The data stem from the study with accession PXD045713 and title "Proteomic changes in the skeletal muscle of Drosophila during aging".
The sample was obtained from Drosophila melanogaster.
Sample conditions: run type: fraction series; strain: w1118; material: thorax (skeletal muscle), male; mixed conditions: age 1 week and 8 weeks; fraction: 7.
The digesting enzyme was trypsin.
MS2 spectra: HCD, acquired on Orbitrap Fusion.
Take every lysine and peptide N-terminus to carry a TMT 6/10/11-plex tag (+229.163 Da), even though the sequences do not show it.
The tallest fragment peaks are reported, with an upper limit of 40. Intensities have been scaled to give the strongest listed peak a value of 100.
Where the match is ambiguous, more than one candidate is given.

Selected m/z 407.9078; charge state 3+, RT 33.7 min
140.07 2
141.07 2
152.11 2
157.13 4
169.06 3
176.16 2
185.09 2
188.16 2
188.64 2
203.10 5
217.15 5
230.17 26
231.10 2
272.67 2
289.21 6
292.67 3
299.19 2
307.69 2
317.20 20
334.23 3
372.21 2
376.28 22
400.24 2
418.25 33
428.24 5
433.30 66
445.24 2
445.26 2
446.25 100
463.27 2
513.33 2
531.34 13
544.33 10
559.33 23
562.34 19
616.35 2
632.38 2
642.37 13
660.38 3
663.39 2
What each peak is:
mz,ion
446.25,b2
433.30,y2
418.25,a2
230.17,whole tag
559.33,b3
376.28,y1
317.20,b1
562.34,y3
531.34,a3
642.37,b4-H2O
544.33,y3-H2O
289.21,a1
203.10,TE-CO internal
217.15,y2^2
428.24,b2-H2O
660.38,b4
188.64,y1^2
663.39,y4
632.38,a4
231.10,TE internal
272.67,y3-H2O^2
Call: SELTEGK
Confidence: 99%
Chemical formula: C47[13C]8H94N10[15N]2O18; Calculated monoisotopic mass: 1220.7018 Da; Bonds covered: 6 of 6; Observed mass: 1220.702 Da; Order taken from the database: none